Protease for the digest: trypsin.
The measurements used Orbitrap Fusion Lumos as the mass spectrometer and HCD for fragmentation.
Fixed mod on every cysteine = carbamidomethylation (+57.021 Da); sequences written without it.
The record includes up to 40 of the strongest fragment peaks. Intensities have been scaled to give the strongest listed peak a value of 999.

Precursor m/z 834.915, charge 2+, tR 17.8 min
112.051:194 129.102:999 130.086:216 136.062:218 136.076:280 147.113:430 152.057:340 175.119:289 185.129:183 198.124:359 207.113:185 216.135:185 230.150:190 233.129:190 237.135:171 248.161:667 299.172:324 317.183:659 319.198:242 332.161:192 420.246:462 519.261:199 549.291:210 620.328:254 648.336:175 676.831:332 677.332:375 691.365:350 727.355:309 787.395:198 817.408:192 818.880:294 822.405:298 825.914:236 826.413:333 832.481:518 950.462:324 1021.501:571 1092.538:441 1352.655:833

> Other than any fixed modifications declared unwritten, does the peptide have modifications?
None to report.

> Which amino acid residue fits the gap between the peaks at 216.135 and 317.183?
The gap comes to 101.048. The residue that fits is threonine (T), residue mass 101.048.

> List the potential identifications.
KSTPYAAQMAAETATK (99%)

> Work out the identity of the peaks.
129.102 is y1-H2O; 130.086 is y1-NH3; 136.076 is Y immonium; 147.113 is y1; 198.124 is b2-H2O; 216.135 is b2; 230.150 is y2-H2O; 248.161 is y2; 299.172 is b3-H2O; 317.183 is b3; 319.198 is y3; 332.161 is PYA internal; 420.246 is y4; 549.291 is y5; 620.328 is y6; 648.336 is b6; 676.831 is y13++; 677.332 is y13++ M+1; 691.365 is y7; 727.355 is y14++; 822.405 is y8; 825.914 is precursor-H2O++; 826.413 is precursor-NH3++; 950.462 is y9; 1021.501 is y10; 1092.538 is y11; 1352.655 is y13

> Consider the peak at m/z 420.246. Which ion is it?
Peak m/z 420.246 -> y4: the last 4 residues (TATK), charge 1+.

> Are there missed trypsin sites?
No cut occurred after K1, so the count is 1.